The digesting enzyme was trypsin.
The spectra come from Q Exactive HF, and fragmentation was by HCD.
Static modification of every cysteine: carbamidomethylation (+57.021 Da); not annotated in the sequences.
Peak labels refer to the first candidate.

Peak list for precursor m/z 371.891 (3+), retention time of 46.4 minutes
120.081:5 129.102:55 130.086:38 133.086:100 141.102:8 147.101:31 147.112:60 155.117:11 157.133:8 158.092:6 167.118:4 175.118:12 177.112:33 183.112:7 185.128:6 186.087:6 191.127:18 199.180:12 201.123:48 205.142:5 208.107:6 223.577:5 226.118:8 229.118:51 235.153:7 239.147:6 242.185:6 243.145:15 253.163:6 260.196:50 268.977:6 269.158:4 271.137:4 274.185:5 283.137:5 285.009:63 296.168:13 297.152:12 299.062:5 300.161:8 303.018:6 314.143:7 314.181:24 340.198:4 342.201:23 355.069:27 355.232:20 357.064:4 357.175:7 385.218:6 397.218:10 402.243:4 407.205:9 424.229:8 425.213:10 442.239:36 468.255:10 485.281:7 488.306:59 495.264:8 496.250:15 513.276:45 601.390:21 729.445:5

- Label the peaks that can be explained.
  [(147.112, "y1 +K"), (260.196, "y2 +L"), (488.306, "y4 +DL"), (601.390, "y5 +L"), (729.445, "y7 +GA"), (243.145, "b2 +KN"), (314.181, "b3 +A"), (385.218, "b4 +A"), (442.239, "b5 +G"), (513.276, "b6 +A"), (129.102, "y1-18"), (130.086, "y1-17"), (242.185, "y2-18"), (226.118, "b2-17"), (296.168, "b3-18"), (297.152, "b3-17"), (424.229, "b5-18"), (425.213, "b5-17"), (495.264, "b6-18"), (496.250, "b6-17"), (485.281, "a6"), (271.137, "internal AAGA"), (314.143, "internal NAAG"), (342.201, "internal LDL"), (357.175, "internal GALD")]

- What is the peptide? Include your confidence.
  KNAAGALDLLK
Confidence: 0.99